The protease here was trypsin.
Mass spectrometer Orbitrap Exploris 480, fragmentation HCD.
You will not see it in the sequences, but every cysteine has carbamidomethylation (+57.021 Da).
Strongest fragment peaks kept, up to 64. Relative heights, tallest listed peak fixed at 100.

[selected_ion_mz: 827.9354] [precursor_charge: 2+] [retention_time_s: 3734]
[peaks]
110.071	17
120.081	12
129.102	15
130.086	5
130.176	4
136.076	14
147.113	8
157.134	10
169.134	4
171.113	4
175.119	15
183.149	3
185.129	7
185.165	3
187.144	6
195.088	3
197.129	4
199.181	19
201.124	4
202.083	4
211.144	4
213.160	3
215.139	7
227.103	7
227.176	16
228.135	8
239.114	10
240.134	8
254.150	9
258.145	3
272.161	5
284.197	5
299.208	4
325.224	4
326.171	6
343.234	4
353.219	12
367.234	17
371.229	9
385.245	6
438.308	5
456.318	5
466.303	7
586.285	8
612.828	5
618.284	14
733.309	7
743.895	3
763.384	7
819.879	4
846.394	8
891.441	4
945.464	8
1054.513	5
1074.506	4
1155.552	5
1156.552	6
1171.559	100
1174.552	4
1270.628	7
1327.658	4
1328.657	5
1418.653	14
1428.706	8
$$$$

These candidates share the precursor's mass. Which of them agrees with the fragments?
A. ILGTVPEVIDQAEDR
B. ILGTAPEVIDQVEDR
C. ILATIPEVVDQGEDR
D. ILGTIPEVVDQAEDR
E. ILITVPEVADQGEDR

Option: A; peptide: ILGTVPEVIDQAEDR. Count of matched b and y ions: 13 for A, 6 for B, 3 for C, 8 for D and 3 for E.

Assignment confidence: firm
Peak annotations: 169.134: int VP-CO; 171.113: int LG; 175.119: y1; 185.165: int VI-CO; 197.129: int VP; 199.181: a2; 201.124: int TV; 213.160: int VI; 227.103: int PE; 227.176: b2; 240.134: int GTV-H2O; 254.150: int LGT-H2O; 258.145: int GTV; 272.161: int LGT; 284.197: b3; 326.171: int VPE; 367.234: b4-H2O; 371.229: int LGTV; 385.245: b4; 466.303: b5-H2O; 586.285: y10²⁺; 618.284: y5; 733.309: y6; 846.394: y7; 945.464: y8; 1074.506: y9; 1171.559: y10; 1270.628: y11; 1428.706: y13